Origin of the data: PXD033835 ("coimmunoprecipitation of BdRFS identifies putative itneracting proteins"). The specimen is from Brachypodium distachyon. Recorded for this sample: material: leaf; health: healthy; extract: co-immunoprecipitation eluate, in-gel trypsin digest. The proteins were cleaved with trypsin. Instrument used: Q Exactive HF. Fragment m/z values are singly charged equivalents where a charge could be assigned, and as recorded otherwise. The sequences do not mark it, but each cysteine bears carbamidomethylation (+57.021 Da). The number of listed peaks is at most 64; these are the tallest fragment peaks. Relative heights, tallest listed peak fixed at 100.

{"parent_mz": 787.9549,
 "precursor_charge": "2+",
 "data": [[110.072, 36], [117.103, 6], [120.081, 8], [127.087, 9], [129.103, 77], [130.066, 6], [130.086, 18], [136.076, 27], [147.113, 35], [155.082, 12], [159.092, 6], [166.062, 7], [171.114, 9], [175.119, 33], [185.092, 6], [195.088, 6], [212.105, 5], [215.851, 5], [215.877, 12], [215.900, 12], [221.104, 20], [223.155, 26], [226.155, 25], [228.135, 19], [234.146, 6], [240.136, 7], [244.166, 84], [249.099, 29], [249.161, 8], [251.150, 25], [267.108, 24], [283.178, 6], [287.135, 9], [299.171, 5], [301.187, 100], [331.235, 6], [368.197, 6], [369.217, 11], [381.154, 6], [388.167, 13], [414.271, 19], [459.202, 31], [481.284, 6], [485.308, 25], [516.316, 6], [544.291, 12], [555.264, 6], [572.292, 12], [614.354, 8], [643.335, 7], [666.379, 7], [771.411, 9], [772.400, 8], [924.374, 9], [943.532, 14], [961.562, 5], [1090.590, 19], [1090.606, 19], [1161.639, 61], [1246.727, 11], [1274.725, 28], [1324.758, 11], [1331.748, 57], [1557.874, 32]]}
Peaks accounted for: {"110.072": "imm(H)", "127.087": "internal-GP-28", "129.103": "y1-18", "130.086": "y1-17", "147.113": "y1", "155.082": "internal-GP", "171.114": "internal-LG", "223.155": "a2", "226.155": "y2-18", "244.166": "y2", "251.150": "b2", "283.178": "y3-18", "301.187": "y3", "414.271": "y4", "481.284": "b8(2+)", "485.308": "y5", "614.354": "y6", "666.379": "b12(2+)", "961.562": "b8", "1090.606": "b9", "1161.639": "b10", "1246.727": "a11", "1274.725": "b11", "1324.758": "y12", "1331.748": "b12"}
Call: HIVNREVIEALGPK (high, 99%)
Mods: none
Precursor error: +0.8 ppm
Share of listed intensity explained: 60%
Bonds covered: 7 of 13
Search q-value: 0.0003
From protein: Uncharacterized protein (LOC100831724, A0A0Q3IBX7)
Residues: 214-227
Taxon: Brachypodium distachyon
Observed mass: 1573.895 Da
Residues the ladder does not order: H1-I2, V3-I8